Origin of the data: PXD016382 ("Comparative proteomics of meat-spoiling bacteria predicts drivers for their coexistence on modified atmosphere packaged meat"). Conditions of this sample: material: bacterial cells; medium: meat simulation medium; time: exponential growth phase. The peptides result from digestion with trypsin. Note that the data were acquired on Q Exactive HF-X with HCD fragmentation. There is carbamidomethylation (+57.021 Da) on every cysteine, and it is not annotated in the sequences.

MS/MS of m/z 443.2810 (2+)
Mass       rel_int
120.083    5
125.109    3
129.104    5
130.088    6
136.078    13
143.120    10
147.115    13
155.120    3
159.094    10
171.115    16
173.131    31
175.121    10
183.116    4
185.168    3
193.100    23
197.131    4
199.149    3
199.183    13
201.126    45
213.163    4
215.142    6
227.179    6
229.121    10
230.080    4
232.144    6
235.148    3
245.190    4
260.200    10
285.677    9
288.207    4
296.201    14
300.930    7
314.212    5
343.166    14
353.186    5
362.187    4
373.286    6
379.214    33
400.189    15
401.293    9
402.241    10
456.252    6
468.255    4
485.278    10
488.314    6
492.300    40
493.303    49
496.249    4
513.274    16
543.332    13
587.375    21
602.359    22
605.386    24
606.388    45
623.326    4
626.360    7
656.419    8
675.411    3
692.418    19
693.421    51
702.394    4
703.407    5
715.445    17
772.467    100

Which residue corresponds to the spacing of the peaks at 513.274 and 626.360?
Gap of 113.086 observed, consistent with residue mass 113.084 for leucine or isoleucine (L/I).

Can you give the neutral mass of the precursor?
Using (m/z − 1.00728) × 2, the mass is 884.547 Da.

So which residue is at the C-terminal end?
Lysine, symbol K.

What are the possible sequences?
IGINDIIK
Conf.: 99%
Competing matches: none

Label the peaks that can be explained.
[(147.115, "y1+"), (260.200, "y2+"), (373.286, "y3+"), (488.314, "y4+"), (602.359, "y5+"), (715.445, "y6+"), (772.467, "y7+"), (171.115, "b2+"), (513.274, "b5+"), (626.360, "b6+"), (129.104, "y1-H2O+"), (130.088, "y1-NH3+"), (496.249, "b5-NH3+"), (143.120, "a2+"), (485.278, "a5+"), (343.166, "internal-IND"), (400.189, "internal-GIND"), (456.252, "internal-INDI")]

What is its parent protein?
Cardiolipin synthase (clsA, A0A2X0S7H1, Brochothrix thermosphacta), residues 75 to 82; it is shared, with other genes numbering 1.

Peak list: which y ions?
y1, y2, y3, y4, y5, y6 and y7.

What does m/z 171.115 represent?
It is b2+ at m/z 171.115: the first 2 residues (IG), charge 1+.

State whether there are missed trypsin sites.
No missed cleavages.